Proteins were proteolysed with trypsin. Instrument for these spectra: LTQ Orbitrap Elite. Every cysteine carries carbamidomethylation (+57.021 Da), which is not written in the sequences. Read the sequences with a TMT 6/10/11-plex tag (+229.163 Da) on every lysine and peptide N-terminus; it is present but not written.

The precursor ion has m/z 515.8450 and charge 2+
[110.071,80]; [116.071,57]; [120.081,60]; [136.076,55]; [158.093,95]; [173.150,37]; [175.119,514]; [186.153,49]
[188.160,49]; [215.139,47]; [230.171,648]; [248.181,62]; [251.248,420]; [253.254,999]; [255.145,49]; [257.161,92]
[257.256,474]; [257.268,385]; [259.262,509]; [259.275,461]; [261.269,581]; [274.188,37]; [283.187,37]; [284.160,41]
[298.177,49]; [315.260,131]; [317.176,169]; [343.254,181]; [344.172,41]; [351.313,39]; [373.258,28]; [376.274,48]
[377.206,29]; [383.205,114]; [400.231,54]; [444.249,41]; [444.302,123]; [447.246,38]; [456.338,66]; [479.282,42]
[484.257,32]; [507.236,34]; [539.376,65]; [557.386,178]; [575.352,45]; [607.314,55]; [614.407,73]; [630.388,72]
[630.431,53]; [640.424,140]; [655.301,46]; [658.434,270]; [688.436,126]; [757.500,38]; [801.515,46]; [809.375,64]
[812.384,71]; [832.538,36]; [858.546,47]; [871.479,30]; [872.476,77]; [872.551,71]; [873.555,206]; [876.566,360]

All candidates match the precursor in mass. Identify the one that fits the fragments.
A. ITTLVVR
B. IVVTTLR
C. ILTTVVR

Selected: C, ILTTVVR. Matched b and y ions: 8 for A, 3 for B and 10 for C.

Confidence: 0.99
Peak identities: 175.119 y1 | 274.188 y2 | 373.258 y3 | 575.352 y5 | 688.436 y6 | 343.254 b1 | 456.338 b2 | 557.386 b3 | 658.434 b4 | 757.500 b5 | 158.093 y1-NH3 | 257.161 y2-NH3 | 539.376 b3-H2O | 640.424 b4-H2O | 315.260 a1 | 230.171 intact tag